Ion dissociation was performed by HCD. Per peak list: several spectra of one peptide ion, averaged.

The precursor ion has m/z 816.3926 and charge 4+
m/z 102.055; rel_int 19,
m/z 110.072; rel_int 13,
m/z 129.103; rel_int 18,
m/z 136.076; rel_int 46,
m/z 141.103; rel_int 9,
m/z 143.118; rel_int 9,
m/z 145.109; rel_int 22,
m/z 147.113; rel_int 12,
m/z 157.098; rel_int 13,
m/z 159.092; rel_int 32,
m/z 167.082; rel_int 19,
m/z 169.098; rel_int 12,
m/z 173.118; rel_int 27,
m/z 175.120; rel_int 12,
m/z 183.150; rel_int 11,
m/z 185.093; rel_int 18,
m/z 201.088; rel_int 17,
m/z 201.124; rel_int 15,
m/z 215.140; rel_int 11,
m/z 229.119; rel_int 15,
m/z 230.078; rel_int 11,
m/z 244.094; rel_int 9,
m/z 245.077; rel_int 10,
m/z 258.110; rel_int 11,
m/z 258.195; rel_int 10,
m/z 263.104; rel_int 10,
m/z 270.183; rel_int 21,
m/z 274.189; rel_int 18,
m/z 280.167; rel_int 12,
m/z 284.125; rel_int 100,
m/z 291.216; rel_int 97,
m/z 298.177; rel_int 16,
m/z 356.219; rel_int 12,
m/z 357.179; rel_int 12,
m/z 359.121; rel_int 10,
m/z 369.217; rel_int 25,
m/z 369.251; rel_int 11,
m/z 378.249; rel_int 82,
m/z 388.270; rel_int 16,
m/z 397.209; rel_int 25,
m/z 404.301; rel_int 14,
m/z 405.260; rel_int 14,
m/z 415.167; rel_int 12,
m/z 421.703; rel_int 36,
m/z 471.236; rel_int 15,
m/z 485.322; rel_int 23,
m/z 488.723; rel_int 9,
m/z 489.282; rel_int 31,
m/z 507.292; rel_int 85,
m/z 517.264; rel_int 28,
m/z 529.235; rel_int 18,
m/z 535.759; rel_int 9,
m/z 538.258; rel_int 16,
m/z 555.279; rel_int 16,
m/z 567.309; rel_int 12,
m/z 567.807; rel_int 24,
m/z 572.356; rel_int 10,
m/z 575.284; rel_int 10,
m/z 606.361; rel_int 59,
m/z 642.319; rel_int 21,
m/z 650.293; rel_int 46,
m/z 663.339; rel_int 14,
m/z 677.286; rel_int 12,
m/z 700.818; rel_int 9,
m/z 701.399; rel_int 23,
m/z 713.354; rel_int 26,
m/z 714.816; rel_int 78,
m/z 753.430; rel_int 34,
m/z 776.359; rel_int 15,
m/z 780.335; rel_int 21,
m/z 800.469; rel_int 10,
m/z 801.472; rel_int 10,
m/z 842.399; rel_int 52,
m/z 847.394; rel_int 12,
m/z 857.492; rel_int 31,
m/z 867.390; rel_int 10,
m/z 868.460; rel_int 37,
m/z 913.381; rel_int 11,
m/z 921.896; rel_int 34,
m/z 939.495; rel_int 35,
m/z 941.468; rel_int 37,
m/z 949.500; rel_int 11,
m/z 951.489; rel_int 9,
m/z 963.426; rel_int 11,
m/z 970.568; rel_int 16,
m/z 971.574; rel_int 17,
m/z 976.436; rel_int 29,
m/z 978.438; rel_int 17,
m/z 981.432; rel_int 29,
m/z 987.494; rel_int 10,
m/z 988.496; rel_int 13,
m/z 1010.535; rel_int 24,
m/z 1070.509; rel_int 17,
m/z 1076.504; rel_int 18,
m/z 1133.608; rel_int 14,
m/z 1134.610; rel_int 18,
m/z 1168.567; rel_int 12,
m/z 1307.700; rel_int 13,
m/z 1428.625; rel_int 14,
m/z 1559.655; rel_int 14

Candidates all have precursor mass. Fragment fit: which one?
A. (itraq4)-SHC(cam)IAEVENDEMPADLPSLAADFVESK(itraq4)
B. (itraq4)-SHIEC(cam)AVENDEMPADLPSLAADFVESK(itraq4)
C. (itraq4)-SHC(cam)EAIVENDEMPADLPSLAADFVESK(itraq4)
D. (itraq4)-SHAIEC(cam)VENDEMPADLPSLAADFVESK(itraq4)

Answer: A, (itraq4)-SHC(cam)IAEVENDEMPADLPSLAADFVESK(itraq4). Matched b and y ions stand at 26 for A, 22 for B, 23 for C and 22 for D.

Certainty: 99%
Ion assignments: 102.055 = imm. E | 110.072 = imm. H | 141.103 = int(PA-CO) | 145.109 = tag ion | 157.098 = int(PS-CO) | 167.082 = int(PS-H2O) | 169.098 = int(PA) | 185.093 = int(PS) | 201.088 = int(AE) | 201.124 = int(SL) | 229.119 = int(EV) | 230.078 = int(ND) | 244.094 = int(EN) | 245.077 = int(DE) | 258.110 = int(AAD) | 263.104 = int(DF) | 274.189 = y1-NH3 | 280.167 = int(LPS-H2O) | 284.125 = int(PAD) | 291.216 = y1 | 298.177 = int(LPS) | 357.179 = b5²⁺ | 359.121 = int(END) | 369.217 = int(PSLA) | 378.249 = y2 | 397.209 = int(PADL) | 415.167 = int(MPAD) | 421.703 = b6²⁺ | 471.236 = b7²⁺ | 489.282 = y3-H2O | 507.292 = y3 | 529.235 = b3 | 535.759 = b8²⁺ | 555.279 = int(PSLAAD) | 606.361 = y4 | 642.319 = b4 | 650.293 = b10²⁺ | 713.354 = b5 | 714.816 = b11²⁺ | 753.430 = y5 | 780.335 = b12²⁺ | 842.399 = b6 | 868.460 = y6 | 913.381 = b15-NH3²⁺ | 921.896 = b15²⁺ | 939.495 = y7 | 941.468 = b7 | 978.438 = b16²⁺ | 1010.535 = y8 | 1070.509 = b8 | 1307.700 = y11 | 1428.625 = b11 | 1559.655 = b12